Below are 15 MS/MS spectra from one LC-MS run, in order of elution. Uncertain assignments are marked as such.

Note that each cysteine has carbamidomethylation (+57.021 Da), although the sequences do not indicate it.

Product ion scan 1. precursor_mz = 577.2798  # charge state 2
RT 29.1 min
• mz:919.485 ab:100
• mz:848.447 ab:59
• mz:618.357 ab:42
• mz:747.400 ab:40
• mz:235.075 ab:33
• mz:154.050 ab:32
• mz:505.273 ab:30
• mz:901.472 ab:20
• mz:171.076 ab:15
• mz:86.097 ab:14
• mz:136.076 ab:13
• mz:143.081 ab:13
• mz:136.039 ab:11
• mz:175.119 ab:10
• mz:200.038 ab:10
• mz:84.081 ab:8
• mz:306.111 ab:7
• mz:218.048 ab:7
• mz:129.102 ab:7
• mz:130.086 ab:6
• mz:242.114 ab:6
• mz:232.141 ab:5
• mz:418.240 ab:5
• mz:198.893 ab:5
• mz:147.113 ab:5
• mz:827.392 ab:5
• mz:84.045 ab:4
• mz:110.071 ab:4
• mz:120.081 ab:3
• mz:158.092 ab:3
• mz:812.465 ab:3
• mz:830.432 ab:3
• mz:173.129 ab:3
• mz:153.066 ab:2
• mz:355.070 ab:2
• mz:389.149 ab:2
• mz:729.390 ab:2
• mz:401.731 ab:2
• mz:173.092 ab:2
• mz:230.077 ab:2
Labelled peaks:
ion	m/z
immonium E-H2O	84.05
immonium L/I	86.10
y1-NH3	158.09
b2-CH4SO	171.08
internal AT	173.09
y1	175.12
y2	232.14
b2	235.08
b3-CH4SO	242.11
b3	306.11
b4-H2O	389.15
y4	418.24
y5	505.27
y6	618.36
y7-H2O	729.39
y7	747.40
y8-H2O	830.43
y8	848.45
y9-H2O	901.47
y9	919.49
First choice: SM[Oxidation]ATELSSVGR (0.99)
Protein: Actin-related protein 2/3 complex subunit (A0A5K4F1Q8)
Organism: Schistosoma mansoni
Precursor neutral mass: 1152.545 Da
Stretches of unproven order: S1-M2, S8-V9

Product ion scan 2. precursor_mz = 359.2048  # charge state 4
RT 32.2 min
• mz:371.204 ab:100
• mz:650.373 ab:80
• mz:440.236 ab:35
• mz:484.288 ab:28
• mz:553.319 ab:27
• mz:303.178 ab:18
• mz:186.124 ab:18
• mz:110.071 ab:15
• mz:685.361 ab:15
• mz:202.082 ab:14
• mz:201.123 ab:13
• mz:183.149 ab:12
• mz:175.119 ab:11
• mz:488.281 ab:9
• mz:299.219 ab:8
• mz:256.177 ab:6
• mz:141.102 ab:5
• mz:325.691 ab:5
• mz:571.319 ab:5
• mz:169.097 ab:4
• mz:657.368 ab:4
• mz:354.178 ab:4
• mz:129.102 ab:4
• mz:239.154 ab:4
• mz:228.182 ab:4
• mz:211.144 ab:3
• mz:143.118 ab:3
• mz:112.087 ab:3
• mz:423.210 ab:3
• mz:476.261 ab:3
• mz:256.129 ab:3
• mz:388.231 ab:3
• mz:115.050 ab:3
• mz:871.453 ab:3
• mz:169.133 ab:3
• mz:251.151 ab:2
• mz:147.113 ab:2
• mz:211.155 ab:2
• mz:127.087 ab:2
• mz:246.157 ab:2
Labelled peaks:
ion	m/z
immonium H	110.07
immonium R-NH3	112.09
y1	175.12
internal PL-CO	183.15
internal IS	201.12
internal SN	202.08
internal PL	211.14
a2	228.18
y2	246.16
internal LH	251.15
b2	256.18
y3	303.18
y6^2	325.69
b3-NH3	354.18
b3	371.20
y4-NH3	423.21
y4	440.24
internal PLHGA	476.26
b4	484.29
y5	553.32
b5	571.32
y6	650.37
a6	657.37
b6	685.36
First choice: RVDISNVPLHGAR (0.99)
Protein: Putative sj-Ts1 (G4VLL6)
Organism: Schistosoma mansoni
Precursor neutral mass: 1432.790 Da
Stretches of unproven order: R1-V2

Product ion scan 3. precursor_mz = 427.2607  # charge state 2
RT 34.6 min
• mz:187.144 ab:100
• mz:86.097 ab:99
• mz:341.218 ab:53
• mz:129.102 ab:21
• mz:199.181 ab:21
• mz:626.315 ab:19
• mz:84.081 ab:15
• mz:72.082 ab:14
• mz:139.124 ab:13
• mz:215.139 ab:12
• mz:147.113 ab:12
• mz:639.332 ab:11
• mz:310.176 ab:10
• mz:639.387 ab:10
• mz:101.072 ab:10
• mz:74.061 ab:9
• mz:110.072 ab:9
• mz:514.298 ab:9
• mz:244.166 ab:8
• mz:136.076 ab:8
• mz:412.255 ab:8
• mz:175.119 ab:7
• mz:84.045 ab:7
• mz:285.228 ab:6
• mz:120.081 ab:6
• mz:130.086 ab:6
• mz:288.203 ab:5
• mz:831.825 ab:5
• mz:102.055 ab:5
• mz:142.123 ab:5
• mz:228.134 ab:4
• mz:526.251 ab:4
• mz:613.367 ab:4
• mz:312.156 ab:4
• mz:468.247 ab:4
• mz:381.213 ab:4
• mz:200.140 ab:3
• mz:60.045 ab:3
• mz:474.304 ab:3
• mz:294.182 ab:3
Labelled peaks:
ion	m/z
a1	74.06
immonium K-NH3	84.08
immonium L/I	86.10
y1-H2O	129.10
y1-NH3	130.09
y1	147.11
a2	187.14
internal IN-CO	200.14
b2	215.14
internal IN	228.13
y2	244.17
b3-NH3	312.16
y3	341.22
y4	412.26
y6	639.39
First choice: TINLAPPK (0.99)
Protein: Titin (A0A5K4F423)
Organism: Schistosoma mansoni
Precursor neutral mass: 852.507 Da
Stretches of unproven order: T1-I2, N3-L4

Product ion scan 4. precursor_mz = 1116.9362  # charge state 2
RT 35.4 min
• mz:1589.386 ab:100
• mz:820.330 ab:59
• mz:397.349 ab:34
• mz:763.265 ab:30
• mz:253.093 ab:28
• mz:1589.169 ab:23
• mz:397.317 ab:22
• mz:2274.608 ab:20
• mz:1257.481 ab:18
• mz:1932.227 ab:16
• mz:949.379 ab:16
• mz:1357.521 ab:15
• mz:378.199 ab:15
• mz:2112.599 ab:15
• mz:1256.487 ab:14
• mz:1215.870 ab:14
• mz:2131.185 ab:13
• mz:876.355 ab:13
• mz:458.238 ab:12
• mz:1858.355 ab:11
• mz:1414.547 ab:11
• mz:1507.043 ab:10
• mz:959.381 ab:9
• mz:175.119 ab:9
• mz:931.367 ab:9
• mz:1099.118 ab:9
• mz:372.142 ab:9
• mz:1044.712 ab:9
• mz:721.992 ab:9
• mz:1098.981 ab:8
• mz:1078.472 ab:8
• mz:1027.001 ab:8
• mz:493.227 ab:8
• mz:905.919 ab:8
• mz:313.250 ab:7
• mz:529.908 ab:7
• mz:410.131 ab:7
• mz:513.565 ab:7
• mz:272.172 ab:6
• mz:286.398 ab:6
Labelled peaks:
ion	m/z
b2	253.09
b3-H2O	372.14
y4	378.20
y5	493.23
b6	763.27
y8	820.33
b7	876.36
y9-H2O	931.37
y9	949.38
b8-H2O	959.38
y11	1256.49
y11 13C	1257.48
y12	1357.52
First choice: HDHEDELTFCEPDDDSSGK (0.90)
Protein: Putative endoplasmic reticulum oxidoreductin 1 (ERO1) (A0A3Q0KKU1)
Organism: Schistosoma mansoni
Precursor neutral mass: 2231.858 Da
Stretches of unproven order: H1-D2, H3-E6, F9-C10, P12-D14, S16-K19

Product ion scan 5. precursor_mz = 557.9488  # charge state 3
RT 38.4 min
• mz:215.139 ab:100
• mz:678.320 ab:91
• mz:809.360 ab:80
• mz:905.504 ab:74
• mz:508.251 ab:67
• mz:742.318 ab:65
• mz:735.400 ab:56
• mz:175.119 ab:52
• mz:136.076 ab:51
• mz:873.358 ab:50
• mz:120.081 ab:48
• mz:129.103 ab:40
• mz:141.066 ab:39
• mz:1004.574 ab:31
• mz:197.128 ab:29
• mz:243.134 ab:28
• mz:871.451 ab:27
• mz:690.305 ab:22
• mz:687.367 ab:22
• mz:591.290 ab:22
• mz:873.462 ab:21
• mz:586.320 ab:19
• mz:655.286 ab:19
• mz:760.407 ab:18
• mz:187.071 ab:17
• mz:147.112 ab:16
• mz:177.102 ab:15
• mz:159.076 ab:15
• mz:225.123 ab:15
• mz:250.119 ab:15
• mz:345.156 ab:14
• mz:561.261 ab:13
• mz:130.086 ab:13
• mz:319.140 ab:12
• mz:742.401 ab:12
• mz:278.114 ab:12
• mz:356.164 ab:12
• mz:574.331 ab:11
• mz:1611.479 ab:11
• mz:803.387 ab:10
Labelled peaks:
ion	m/z
immonium F	120.08
y1-H2O	129.10
y1-NH3	130.09
immonium Y	136.08
y1	147.11
a2	159.08
b2	187.07
internal GFN	319.14
y7	735.40
y9	905.50
y10	1004.57
First choice: ADGFNYVGIGNSTTKK (0.90)
Protein: RNA helicase (G4V825)
Organism: Schistosoma mansoni
Precursor neutral mass: 1670.825 Da
Stretches of unproven order: A1-D2, G3-Y6, G8-I9, G10-K15
Further peaks fit a co-eluting peptide: IRELETELEEEQR, charge 3, m/z 558.62; its peaks: y1 175.12, y4 561.26, y5 690.31, y6 803.39, b7 871.45

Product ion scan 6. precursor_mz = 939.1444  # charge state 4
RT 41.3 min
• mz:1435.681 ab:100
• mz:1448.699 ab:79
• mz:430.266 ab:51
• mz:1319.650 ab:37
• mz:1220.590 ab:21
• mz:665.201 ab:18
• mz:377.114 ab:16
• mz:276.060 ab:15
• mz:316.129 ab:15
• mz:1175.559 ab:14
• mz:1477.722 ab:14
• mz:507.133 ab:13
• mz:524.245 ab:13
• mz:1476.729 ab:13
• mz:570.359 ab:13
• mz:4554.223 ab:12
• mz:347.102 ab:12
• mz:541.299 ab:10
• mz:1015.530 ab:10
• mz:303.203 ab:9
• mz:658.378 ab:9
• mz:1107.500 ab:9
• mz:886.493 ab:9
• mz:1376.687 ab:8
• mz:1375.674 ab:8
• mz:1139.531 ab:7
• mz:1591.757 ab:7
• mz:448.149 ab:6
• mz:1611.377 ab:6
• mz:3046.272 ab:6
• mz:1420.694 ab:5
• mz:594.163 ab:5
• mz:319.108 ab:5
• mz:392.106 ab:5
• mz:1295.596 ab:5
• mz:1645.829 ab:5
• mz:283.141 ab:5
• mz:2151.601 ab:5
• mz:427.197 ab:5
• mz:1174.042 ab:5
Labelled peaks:
ion	m/z
y3	303.20
b3	319.11
y6	570.36
b5	594.16
b6	665.20
y8	886.49
y9	1015.53
y10	1175.56
y12	1375.67
y12 13C	1376.69
y13	1476.73
y13 13C	1477.72
y14	1591.76
First choice: GCTDCACDPQGSVSLQCHEDTSLCECRPGIVGK (0.90)
Precursor neutral mass: 3752.548 Da
Stretches of unproven order: G1-T3, D4-C5, C7-E19, S22-L23, C26-R27, P28-I30, V31-K33

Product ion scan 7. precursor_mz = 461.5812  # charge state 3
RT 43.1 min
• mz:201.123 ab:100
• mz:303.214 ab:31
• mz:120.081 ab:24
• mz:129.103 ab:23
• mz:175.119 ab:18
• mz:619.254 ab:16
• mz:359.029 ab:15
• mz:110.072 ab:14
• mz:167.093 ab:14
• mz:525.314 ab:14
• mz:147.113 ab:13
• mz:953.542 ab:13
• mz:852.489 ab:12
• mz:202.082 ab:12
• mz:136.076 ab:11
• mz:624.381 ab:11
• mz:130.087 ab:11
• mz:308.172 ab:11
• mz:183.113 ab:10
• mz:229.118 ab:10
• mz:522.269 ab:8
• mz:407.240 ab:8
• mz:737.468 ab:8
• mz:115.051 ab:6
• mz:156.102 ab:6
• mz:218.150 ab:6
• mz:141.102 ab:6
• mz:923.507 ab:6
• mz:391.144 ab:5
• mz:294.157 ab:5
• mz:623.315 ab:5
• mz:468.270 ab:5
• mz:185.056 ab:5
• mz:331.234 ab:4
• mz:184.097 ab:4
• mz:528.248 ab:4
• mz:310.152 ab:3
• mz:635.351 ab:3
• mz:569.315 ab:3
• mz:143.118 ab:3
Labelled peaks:
ion	m/z
immonium H	110.07
immonium F	120.08
y1	175.12
b3	310.15
y4	468.27
y5	569.32
First choice: TAHFPLFTGVHR (0.90)
Precursor neutral mass: 1381.722 Da
Stretches of unproven order: T1-H3, F4-F7, G9-H11

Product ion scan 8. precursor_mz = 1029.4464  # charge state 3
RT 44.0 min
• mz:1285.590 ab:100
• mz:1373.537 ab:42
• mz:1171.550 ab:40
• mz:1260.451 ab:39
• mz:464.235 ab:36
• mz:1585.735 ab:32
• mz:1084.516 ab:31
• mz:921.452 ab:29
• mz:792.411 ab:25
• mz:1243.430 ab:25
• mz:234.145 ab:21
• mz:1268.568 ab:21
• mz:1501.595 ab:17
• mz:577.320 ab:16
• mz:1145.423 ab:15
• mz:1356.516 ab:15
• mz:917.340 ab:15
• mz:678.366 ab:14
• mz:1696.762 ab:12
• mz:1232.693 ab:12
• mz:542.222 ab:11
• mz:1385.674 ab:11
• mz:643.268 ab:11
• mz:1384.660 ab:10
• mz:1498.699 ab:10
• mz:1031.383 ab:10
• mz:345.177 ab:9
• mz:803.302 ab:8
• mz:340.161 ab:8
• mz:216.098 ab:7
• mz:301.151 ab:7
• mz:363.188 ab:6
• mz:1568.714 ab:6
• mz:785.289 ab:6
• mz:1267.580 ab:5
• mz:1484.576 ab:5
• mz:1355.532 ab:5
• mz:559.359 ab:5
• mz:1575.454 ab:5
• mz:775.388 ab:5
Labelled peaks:
ion	m/z
internal QS	216.10
y2	234.15
internal SNV	301.15
b3	340.16
y3-H2O	345.18
y3	363.19
y4	464.24
b5	542.22
y5	577.32
b6	643.27
y6	678.37
y7-NH3	775.39
b7-H2O	785.29
y7	792.41
b7	803.30
b8	917.34
y8	921.45
b9	1031.38
y9	1084.52
b10	1145.42
y10	1171.55
b11-NH3	1243.43
b11	1260.45
y11-H2O	1267.58
y11-NH3	1268.57
y11	1285.59
b12-H2O	1355.53
b12-NH3	1356.52
b12	1373.54
y12	1384.66
y12 13C	1385.67
b13-NH3	1484.58
y13	1498.70
b13	1501.60
y14-NH3	1568.71
y14	1585.74
y15-NH3	1696.76
First choice: TTHSDTCNNNDLQSNVNSYENTLTESK (0.99)
Precursor neutral mass: 3085.317 Da
Stretches of unproven order: T1-H3, S4-D5, S26-K27

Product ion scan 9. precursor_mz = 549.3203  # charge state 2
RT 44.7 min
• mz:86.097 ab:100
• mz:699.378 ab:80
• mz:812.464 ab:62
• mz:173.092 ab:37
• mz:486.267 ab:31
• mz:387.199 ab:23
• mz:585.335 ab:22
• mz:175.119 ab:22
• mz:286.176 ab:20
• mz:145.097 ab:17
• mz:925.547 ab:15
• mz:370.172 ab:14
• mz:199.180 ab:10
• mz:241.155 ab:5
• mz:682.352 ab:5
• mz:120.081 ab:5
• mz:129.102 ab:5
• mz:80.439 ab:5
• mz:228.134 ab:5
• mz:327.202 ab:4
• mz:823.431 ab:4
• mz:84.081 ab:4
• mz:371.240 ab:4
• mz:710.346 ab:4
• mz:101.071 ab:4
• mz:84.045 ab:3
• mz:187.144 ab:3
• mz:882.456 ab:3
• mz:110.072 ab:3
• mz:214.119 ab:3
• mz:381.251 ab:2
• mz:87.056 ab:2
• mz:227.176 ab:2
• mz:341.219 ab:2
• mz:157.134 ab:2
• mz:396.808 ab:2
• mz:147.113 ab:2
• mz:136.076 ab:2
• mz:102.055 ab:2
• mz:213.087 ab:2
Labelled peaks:
ion	m/z
immonium L/I	86.10
immonium N	87.06
a2	145.10
b2	173.09
y1	175.12
internal II-CO	199.18
internal PD	213.09
internal NV	214.12
internal II	227.18
internal IN	228.13
b3	286.18
internal INV	327.20
internal IIN	341.22
y3-NH3	370.17
b4-H2O	381.25
y3	387.20
y4	486.27
y5	585.34
y6-NH3	682.35
y6	699.38
y7	812.46
y8	925.55
First choice: TAIINVVPDR (0.99)
Precursor neutral mass: 1096.626 Da
Stretches of unproven order: T1-A2, P8-D9

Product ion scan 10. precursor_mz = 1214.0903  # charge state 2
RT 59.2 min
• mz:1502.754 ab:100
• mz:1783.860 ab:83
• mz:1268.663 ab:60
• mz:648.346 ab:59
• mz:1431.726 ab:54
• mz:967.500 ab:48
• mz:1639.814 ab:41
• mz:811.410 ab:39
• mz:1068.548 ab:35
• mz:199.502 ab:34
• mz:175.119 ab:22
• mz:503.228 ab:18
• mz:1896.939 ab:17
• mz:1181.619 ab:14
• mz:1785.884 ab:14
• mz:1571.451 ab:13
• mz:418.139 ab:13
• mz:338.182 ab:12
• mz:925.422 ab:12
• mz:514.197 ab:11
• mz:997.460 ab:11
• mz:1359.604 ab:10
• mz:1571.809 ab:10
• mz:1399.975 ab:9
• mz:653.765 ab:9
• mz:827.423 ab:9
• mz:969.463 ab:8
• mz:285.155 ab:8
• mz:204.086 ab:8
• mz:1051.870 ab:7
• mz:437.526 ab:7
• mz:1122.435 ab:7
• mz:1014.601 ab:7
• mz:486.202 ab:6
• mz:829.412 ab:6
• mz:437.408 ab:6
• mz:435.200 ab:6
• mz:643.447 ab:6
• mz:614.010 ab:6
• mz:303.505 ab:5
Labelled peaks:
ion	m/z
y1	175.12
internal NGL	285.16
y2	338.18
b4	418.14
y3-NH3	435.20
b5-NH3	514.20
y5	648.35
y6	811.41
b9	925.42
y8	967.50
y9	1068.55
y10	1181.62
y11	1268.66
y12	1431.73
y13	1502.75
y14	1639.81
y16	1783.86
y17	1896.94
First choice: MDNGLIGSHAYSLTGVYPVNYR (0.99)
Precursor neutral mass: 2426.166 Da
Stretches of unproven order: M1-G4, G7-S8, G15-V16, P18-N20

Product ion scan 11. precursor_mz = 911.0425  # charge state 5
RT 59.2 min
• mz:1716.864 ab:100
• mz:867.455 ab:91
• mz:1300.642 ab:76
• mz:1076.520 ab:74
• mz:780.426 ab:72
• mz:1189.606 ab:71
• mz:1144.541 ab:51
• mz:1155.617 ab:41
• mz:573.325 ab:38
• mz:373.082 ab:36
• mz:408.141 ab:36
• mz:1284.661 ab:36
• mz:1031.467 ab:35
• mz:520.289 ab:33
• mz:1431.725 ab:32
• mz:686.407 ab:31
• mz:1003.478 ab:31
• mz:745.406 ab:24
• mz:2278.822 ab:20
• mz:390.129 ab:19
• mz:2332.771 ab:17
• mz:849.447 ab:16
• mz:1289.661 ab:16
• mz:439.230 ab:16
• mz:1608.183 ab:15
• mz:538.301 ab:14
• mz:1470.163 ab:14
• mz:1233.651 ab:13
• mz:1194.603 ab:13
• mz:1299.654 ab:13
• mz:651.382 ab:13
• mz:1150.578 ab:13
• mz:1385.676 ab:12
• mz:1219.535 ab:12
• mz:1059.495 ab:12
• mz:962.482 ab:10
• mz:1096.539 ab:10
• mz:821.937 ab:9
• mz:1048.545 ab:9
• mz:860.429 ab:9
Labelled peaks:
ion	m/z
b4	439.23
b5-H2O	520.29
b5	538.30
b6	651.38
b7	780.43
b8-H2O	849.45
b8	867.46
y8	962.48
y9-NH3	1059.50
y9	1076.52
y10	1189.61
b11	1194.60
First choice: SIHTVLESPTEPVTEYNFSSNESHFTSELVLNEDNKEVTK (0.60) or none of these (0.40)
Precursor neutral mass: 4550.176 Da

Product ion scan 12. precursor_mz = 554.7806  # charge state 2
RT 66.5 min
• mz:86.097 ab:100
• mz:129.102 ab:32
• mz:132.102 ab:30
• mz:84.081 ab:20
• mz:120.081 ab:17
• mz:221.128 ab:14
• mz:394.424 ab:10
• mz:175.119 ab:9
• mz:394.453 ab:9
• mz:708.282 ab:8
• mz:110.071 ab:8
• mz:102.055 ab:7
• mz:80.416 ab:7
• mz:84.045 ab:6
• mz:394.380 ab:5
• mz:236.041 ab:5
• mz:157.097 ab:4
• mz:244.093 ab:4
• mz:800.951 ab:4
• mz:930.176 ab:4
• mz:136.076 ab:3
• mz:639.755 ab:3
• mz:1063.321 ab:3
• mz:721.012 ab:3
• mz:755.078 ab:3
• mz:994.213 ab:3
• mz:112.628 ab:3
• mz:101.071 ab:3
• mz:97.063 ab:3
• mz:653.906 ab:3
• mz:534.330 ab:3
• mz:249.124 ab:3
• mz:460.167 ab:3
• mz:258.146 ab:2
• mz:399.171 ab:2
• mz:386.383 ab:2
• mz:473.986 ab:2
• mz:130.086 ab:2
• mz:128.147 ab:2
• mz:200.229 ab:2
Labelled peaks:
ion	m/z
immonium E-H2O	84.05
immonium L/I	86.10
immonium E	102.06
immonium F	120.08
internal GV-CO	129.10
y1	132.10
internal GV	157.10
a2	221.13
internal NE	244.09
b2	249.12
internal TDNE	460.17
b6	708.28
First choice: TFTDNELGVL (0.90)
Protein: NADH dehydrogenase [ubiquinone] 1 beta subcomplex subunit 2, mitochondrial (A0A5K4FDZ4)
Organism: Schistosoma mansoni
Precursor neutral mass: 1107.547 Da
Stretches of unproven order: T1-F2, T3-E6, L7-V9

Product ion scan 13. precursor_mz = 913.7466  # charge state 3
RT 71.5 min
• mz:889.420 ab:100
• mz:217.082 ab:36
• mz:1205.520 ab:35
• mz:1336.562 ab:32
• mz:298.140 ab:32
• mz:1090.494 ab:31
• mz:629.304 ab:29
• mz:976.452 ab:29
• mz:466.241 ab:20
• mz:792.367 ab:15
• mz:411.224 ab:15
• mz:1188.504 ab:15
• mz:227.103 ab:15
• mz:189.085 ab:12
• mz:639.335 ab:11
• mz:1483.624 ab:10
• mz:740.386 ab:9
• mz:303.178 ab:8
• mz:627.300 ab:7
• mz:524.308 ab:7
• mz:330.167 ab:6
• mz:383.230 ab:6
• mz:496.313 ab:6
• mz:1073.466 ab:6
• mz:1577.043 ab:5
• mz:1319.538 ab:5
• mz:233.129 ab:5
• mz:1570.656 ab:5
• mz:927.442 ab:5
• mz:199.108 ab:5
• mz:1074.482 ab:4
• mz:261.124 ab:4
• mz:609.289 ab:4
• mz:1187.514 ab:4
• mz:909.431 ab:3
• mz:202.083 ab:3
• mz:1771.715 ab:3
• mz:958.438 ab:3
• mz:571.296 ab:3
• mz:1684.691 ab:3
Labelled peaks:
ion	m/z
a2	189.09
internal PE-CO	199.11
internal SN	202.08
b2	217.08
internal PE	227.10
internal PY-CO	233.13
internal PY	261.12
internal PEA	298.14
y2	303.18
b3	330.17
internal IPEA	411.22
y3	466.24
internal PEALL	524.31
b6-H2O	609.29
b6	627.30
y4	629.30
internal PEALLD	639.34
b7	740.39
y5	792.37
y6	889.42
y7-H2O	958.44
y7	976.45
y8-NH3	1073.47
y8	1090.49
y9-H2O	1187.51
y9-NH3	1188.50
y9	1205.52
y10-NH3	1319.54
y10	1336.56
y11	1483.62
y12	1570.66
y13	1684.69
First choice: SEIPEALLDSNSFMDNSPYYYQR (0.99)
Protein: Glycosyl transferase (C4Q4G9)
Organism: Schistosoma mansoni
Precursor neutral mass: 2738.218 Da
Stretches of unproven order: S1-E2, P4-A6, L8-S10, Q22-R23

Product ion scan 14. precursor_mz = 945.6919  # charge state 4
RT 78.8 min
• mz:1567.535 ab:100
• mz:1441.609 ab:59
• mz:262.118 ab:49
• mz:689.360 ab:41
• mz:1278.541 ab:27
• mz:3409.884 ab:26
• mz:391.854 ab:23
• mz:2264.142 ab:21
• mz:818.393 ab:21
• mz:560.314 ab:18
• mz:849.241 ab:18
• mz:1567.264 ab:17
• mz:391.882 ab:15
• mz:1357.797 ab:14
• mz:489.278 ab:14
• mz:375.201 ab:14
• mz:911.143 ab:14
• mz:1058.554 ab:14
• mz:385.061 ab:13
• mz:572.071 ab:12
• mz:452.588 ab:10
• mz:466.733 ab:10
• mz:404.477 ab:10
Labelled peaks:
ion	m/z
b2	262.12
b3	375.20
y4	489.28
y5	560.31
y6	689.36
y7	818.39
y11	1278.54
y12	1441.61
First choice: FNLQAQLTSLQM[Oxidation]DYDNLQAKYDEESEEASNLR (0.90)
Precursor neutral mass: 3778.738 Da
Stretches of unproven order: F1-N2, Q4-K20, D22-S25, S29-R32

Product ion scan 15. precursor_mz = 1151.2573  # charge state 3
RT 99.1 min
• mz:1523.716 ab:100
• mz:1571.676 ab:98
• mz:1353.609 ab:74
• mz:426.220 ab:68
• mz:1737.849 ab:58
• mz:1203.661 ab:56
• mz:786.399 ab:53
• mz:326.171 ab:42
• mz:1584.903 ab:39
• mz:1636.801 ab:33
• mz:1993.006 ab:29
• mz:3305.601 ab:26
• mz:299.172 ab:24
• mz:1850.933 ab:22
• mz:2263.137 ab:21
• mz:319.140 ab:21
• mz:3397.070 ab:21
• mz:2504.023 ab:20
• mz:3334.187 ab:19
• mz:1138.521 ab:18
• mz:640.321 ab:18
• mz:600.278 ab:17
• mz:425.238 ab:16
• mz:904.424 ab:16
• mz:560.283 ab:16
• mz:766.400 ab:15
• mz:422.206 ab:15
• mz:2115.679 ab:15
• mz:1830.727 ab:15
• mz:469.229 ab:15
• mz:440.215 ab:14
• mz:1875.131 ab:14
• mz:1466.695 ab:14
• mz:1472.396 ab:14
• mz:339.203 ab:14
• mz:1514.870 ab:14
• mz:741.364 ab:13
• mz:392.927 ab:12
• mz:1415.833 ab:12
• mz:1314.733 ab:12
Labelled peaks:
ion	m/z
b3	299.17
internal NFG	319.14
y4	426.22
b5	560.28
b6-NH3	600.28
y7	741.36
y8	904.42
y10	1138.52
y12	1353.61
y13	1466.70
y14	1523.72
y15	1636.80
y16	1737.85
y17	1850.93
y19	1993.01
First choice: NIANFGVIGGGFIGAAAALTLGLSQSFYTVDGGHR (0.90)
Protein: Prohibitin (G4VS58)
Organism: Schistosoma mansoni
Precursor neutral mass: 3450.750 Da
Stretches of unproven order: N1-A3, N4-F5, G6-A16, S24-Q25, S26-F27, T29-D31, G32-R35

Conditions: Sample source (organism): Schistosoma mansoni. Conditions of this sample: material: esophageal fragment; time: adult, 45 days after mouse infection. The peptides come from proteins digested with trypsin.